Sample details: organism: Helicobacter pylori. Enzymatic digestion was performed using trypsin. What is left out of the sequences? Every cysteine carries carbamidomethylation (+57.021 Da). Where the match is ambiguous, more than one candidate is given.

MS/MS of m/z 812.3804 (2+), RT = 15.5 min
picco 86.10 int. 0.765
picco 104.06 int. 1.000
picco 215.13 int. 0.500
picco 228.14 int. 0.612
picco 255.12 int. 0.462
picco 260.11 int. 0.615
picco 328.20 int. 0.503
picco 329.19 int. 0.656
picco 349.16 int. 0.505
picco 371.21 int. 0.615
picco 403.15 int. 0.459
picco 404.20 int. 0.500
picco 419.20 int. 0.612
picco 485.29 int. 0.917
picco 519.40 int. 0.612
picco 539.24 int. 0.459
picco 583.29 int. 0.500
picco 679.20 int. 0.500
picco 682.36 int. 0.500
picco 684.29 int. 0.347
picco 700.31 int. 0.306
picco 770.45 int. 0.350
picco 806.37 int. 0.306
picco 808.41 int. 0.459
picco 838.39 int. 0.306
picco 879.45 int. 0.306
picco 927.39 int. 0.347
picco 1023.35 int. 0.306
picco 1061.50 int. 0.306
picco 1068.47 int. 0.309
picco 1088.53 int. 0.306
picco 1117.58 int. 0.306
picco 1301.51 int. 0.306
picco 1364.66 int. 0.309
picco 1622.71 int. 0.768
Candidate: MQEELNAYQQEIK
Probability correct: 90%
Modified residues: none; Molecular formula: C69H110N18O25S; Calculated mass: 1622.7610 Da; Error: -9.1 ppm; Intensity explained: 20%; Bond coverage: 3 of 12; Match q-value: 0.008; Measured neutral mass: 1622.746 Da; Stretches of unproven order: M1-Q2, E3-N6, Y8-K13
Peak assignments:
ion	m/z
a(1)	104.06
b(2)	260.11
y(3)-H2O	371.21
y(6)	808.41
y(11)	1364.66
y(7)	879.45